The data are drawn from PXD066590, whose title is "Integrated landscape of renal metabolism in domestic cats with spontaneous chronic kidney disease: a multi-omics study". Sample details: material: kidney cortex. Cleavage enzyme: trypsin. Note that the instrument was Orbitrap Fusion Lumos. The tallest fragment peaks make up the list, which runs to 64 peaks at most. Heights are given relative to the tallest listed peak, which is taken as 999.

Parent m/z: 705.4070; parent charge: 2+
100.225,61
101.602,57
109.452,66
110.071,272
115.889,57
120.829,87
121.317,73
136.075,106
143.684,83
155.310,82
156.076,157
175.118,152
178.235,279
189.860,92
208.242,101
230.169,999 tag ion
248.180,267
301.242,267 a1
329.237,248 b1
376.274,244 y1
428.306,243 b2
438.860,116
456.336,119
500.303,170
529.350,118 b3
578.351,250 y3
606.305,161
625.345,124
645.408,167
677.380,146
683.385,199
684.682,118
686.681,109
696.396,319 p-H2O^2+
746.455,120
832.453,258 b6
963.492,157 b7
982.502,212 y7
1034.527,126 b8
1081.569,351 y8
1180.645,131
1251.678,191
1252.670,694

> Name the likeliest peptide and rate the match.
(+229.16)-VVTSTDMAK(+229.16) (99%)

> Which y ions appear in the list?
y1, y3, y7 and y8.